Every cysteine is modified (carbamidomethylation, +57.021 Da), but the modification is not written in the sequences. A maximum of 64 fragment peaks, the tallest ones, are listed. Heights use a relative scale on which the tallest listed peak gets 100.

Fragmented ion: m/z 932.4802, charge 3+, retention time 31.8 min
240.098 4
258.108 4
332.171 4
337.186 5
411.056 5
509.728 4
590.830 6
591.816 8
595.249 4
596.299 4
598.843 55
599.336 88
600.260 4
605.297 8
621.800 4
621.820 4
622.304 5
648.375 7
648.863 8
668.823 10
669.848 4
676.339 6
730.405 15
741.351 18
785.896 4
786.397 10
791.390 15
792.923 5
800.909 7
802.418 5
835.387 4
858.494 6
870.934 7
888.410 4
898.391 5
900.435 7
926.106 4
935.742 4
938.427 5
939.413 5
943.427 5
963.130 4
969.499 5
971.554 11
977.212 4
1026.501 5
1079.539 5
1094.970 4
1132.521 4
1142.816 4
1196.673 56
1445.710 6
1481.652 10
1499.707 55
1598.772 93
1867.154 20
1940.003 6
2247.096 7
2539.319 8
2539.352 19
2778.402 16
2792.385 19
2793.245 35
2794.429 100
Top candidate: EQPEKEPELQQYVPQLQNNTILR selected as M+1 (40%)
Measured neutral mass: 2794.419 Da (M+1 peak)
Peak identities:
b2-H2O 240.098
b2 258.108
y10²⁺ 598.843
y11²⁺ 648.375
b11²⁺ 668.823
b6 741.351
y8 971.554
y10 1196.673
b12 1499.707
b13 1598.772
y16-NH3 1940.003
parent 2794.429

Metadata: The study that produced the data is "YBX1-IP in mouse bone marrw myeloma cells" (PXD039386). The sample is from Mus musculus. The enzyme used for digestion was trypsin. Spectra from Q Exactive HF, fragmentation method CID.